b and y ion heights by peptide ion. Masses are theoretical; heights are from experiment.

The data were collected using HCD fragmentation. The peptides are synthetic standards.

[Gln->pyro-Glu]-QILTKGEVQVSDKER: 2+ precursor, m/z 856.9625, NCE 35
	175.119, 24 "y(1)"
	225.123, 4 "b(2)"
	304.162, 4 "y(2)"
	338.207, 21 "b(3)"
	432.257, 36 "y(3)"
	439.255, 28 "b(4)"
	547.283, 6 "y(4)"
	573.791, 5 "y(10) 2+"
	624.372, 9 "b(6)"
	634.315, 19 "y(5)"
	637.839, 17 "y(11) 2+"
	688.362, 13 "y(12) 2+"
	733.384, 20 "y(6)"
	753.414, 6 "b(7)"
	861.442, 27 "y(7)"
	960.511, 30 "y(8)"
	1089.553, 13 "y(9)"
	1146.575, 100 "y(10)"
	1274.670, 25 "y(11)"
	1375.718, 8 "y(12)"

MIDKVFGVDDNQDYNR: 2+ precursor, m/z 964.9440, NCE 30
	175.119, 4 "y(1)"
	245.132, 10 "b(2)"
	289.162, 4 "y(2)"
	360.159, 14 "b(3)"
	452.225, 18 "y(3)"
	488.254, 22 "b(4)"
	567.252, 4 "y(4)"
	587.322, 52 "b(5)"
	695.311, 3 "y(5)"
	734.391, 18 "b(6)"
	785.368, 20 "y(13) 2+"
	791.412, 3 "b(7)"
	809.354, 20 "y(6)"
	842.882, 20 "y(14) 2+"
	890.480, 8 "b(8)"
	899.424, 5 "y(15) 2+"
	924.381, 20 "y(7)"
	1005.507, 3 "b(9)"
	1039.408, 30 "y(8)"
	1120.534, 3 "b(10)"
	1138.476, 11 "y(9)"
	1195.497, 64 "y(10)"
	1342.566, 100 "y(11)"
	1441.634, 30 "y(12)"
	1477.663, 3 "b(13)"
	1569.729, 1 "y(13)"
	1684.756, 3 "y(14)"

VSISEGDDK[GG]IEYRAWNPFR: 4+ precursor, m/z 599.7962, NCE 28
	175.119, 4 "y(1)"
	187.108, 27 "b(2)"
	419.240, 4 "y(3)"
	473.754, 2 "y(7) 2+"
	531.948, 3 "y(11) 3+"
	533.283, 5 "y(4)"
	555.286, 24 "y(8) 2+"
	570.290, 4 "y(12) 3+"
	573.288, 8 "b(6)"
	619.807, 34 "y(9) 2+"
	627.639, 15 "y(14) 3+"
	670.654, 11 "y(15) 3+"
	676.349, 38 "y(10) 2+"
	699.664, 100 "y(16) 3+"
	719.362, 60 "y(5)"
	737.359, 47 "y(17) 3+"
	766.370, 40 "y(18) 3+"
	790.399, 3 "y(6)"
	797.418, 13 "y(11) 2+"
	854.931, 11 "y(12) 2+"
	912.445, 12 "y(13) 2+"
	932.447, 4 "b(15) 2+"
	940.956, 57 "y(14) 2+"
	1005.477, 25 "y(15) 2+"
	1048.993, 86 "y(16) 2+"